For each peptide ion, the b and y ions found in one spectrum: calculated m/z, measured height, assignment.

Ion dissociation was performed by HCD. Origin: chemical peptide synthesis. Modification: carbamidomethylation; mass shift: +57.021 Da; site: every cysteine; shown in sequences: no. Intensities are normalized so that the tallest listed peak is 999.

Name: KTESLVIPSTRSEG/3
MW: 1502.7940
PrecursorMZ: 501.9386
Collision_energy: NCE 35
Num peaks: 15
205.082 3 y2
230.150 21 b2
292.114 7 y3
359.193 22 b3
367.177 702 y7^2
423.719 17 y8^2
446.225 26 b4
448.215 15 y4
549.263 101 y5
559.309 228 b5
636.295 359 y6
658.377 505 b6
733.348 999 y7
771.461 63 b7
846.432 22 y8

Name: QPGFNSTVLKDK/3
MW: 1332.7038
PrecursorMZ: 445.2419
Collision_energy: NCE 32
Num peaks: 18
147.113 287 y1
226.119 97 b2
252.163 80 y4^2
262.140 585 y2
301.697 99 y5^2
352.221 74 y6^2
390.235 528 y3
395.737 140 y7^2
452.759 220 y8^2
503.319 999 y4
536.793 17 b10^2
544.251 23 b5
554.803 195 y10^2
594.306 35 b11^2
602.387 675 y5
703.435 341 y6
790.467 250 y7
904.510 179 y8

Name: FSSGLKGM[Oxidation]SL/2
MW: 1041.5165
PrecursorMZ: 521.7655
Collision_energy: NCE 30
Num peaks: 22
132.102 206 y1
219.134 391 y2
235.108 886 b2
322.140 12 b3
332.689 6 y6^2
361.199 4 y7^2
366.169 21 y3
379.161 28 b4
404.715 39 y8^2
412.702 42 b8^2
423.191 32 y4
448.231 28 y9^2
456.218 33 b9^2
492.245 43 b5
551.286 250 y5
620.340 16 b6
664.370 106 y6
721.391 294 y7
808.423 999 y8
824.397 122 b8
895.455 473 y9
911.429 87 b9

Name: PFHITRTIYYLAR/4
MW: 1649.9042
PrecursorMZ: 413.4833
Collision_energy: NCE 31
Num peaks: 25
175.119 346 y1
180.124 42 y3^2
245.128 65 b2
246.156 890 y2
261.655 46 y4^2
285.161 35 b7^3
322.855 34 b8^3
359.240 999 y3
376.714 79 b6^2
377.210 52 b9^3
382.187 139 b3
427.238 657 b7^2
469.602 113 y11^3
483.780 527 b8^2
518.624 26 y12^3
522.303 491 y4
528.303 32 y8^2
565.311 357 b9^2
578.827 176 y9^2
635.369 169 y10^2
646.843 34 b10^2
685.367 60 y5
853.468 91 b7
966.552 122 b8
1129.615 56 b9

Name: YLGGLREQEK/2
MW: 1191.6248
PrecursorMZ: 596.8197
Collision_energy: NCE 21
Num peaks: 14
147.113 430 y1
276.155 143 y2
277.155 595 b2
404.214 163 y3
430.235 65 y7^2
458.746 772 y8^2
459.246 176 b8^2
515.288 450 y9^2
523.767 87 b9^2
789.425 235 b7
916.485 999 y8
917.484 532 b8
1029.569 96 y9
1046.526 437 b9

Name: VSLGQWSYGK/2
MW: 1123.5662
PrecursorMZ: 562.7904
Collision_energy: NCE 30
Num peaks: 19
147.113 30 y1
187.108 348 b2
204.134 134 y2
300.192 4 b3
357.213 20 b4
367.198 120 y3
384.687 41 y6^2
413.198 7 y7^2
454.230 223 y4
469.740 119 y8^2
485.272 19 b5
513.256 36 y9^2
640.309 295 y5
758.383 5 b7
768.367 117 y6
825.389 999 y7
921.446 16 b8
938.473 602 y8
1025.505 563 y9

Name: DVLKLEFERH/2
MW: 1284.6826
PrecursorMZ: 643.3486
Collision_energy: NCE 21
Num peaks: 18
156.077 977 y1
215.103 350 b2
312.178 264 y2
328.187 254 b3
441.220 102 y3
456.282 160 b4
479.759 634 y7^2
536.301 999 y8^2
565.814 424 b9^2
569.366 380 b5
585.835 505 y9^2
588.289 379 y4
698.408 201 b6
717.331 711 y5
830.416 983 y6
958.510 273 y7
974.519 103 b8
1130.620 522 b9

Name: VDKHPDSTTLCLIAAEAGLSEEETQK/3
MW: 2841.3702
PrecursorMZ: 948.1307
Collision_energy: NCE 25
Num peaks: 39
147.113 63 y1
275.171 58 y2
376.219 137 y3
480.257 41 b4
505.262 128 y4
610.786 42 y11^2
627.793 290 b11^2
634.304 143 y5
646.304 27 y12^2
681.823 23 y13^2
684.335 870 b12^2
692.336 29 b6
740.877 739 b13^2
763.347 230 y6
776.395 766 b14^2
811.914 581 b15^2
850.379 659 y7
876.435 635 b16^2
880.416 44 b8
911.954 547 b17^2
940.465 352 b18^2
963.463 273 y8
981.464 31 b9
997.007 257 b19^2
1020.484 999 y9
1040.523 108 b20^2
1091.521 525 y10
1094.548 69 b10
1105.044 59 b21^2
1169.565 54 b22^2
1220.564 365 y11
1234.087 77 b23^2
1254.578 62 b11
1291.601 437 y12
1362.638 495 y13
1367.662 101 b12
1475.722 80 y14
1480.746 92 b13
1551.784 60 b14

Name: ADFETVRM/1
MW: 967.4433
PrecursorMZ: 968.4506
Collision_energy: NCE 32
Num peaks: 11
187.071 12 b2
306.159 39 y2
334.140 90 b3
405.228 46 y3
463.182 59 b4
506.276 145 y4
564.230 107 b5
635.318 29 y5
663.298 26 b6
782.387 999 y6
819.400 81 b7

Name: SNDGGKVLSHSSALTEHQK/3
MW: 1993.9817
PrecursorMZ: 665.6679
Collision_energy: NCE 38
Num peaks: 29
147.113 346 y1
202.082 979 b2
275.171 481 y2
317.109 322 b3
412.230 877 y3
431.152 74 b5
457.241 311 y8^2
498.249 84 b10^2
541.273 269 y4
541.765 73 b11^2
559.247 171 b6
569.286 113 y10^2
612.802 208 y11^2
620.799 63 b13^2
642.321 585 y5
658.315 258 b7
718.878 241 y13^2
755.405 420 y6
771.400 96 b8
811.436 83 y15^2
826.442 371 y7
839.947 214 y16^2
858.432 265 b9
897.461 207 y17^2
913.474 722 y8
1000.506 999 y9
1137.565 183 y10
1224.597 301 y11
1337.681 207 y12

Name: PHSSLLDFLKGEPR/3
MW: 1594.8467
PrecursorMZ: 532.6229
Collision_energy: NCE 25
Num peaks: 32
175.119 16 y1
235.119 535 b2
272.172 555 y2
293.669 63 y5^2
318.179 2 b6^2
322.151 19 b3
350.211 37 y6^2
375.693 23 b7^2
401.214 12 y3
409.183 7 b4
423.745 195 y7^2
449.227 18 b8^2
458.236 219 y4
481.259 29 y8^2
505.769 5 b9^2
522.267 25 b5
537.801 44 y9^2
569.816 9 b10^2
586.331 162 y5
594.343 28 y10^2
598.327 20 b11^2
635.351 20 b6
637.859 118 y11^2
662.848 333 b12^2
681.375 999 y12^2
699.415 37 y6
749.904 144 y13^2
846.483 14 y7
897.446 63 b8
961.510 28 y8
1010.531 62 b9
1074.594 11 y9

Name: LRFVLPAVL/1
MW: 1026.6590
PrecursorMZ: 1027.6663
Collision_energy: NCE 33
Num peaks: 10
231.170 75 y2
270.192 144 b2
399.260 373 y4
417.261 48 b3
512.344 89 y5
516.329 130 b4
629.413 312 b5
797.503 75 b7
896.572 189 b8
914.582 999 y8

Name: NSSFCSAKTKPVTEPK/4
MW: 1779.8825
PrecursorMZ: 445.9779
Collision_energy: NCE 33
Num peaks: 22
147.113 187 y1
202.082 100 b2
244.166 999 y2
335.692 318 y6^2
373.208 20 y3
395.899 111 y11^3
399.740 23 y7^2
449.243 392 y12^3
474.256 243 y4
498.266 362 y13^3
514.311 90 y9^2
527.276 100 y14^3
549.830 70 y10^2
556.287 40 y15^3
573.324 98 y5
593.346 364 y11^2
670.377 463 y6
673.361 534 y12^2
746.895 99 y13^2
790.411 34 y14^2
798.472 33 y7
899.520 81 y8

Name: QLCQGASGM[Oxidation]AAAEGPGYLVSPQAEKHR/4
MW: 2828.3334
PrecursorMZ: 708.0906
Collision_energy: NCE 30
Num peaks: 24
175.119 360 y1
242.150 66 b2
312.178 82 y2
402.181 90 b3
433.236 46 y7^2
440.273 85 y3
494.600 81 y13^3
526.286 206 y9^2
530.239 95 b4
582.828 247 y10^2
692.870 93 y12^2
741.397 813 y13^2
769.907 999 y14^2
802.351 457 b8
834.429 455 y15^2
865.464 406 y7
869.947 822 y16^2
905.466 440 y17^2
940.984 343 y18^2
949.387 184 b9
952.496 529 y8
1020.424 84 b10
1051.564 300 y9
1164.648 81 y10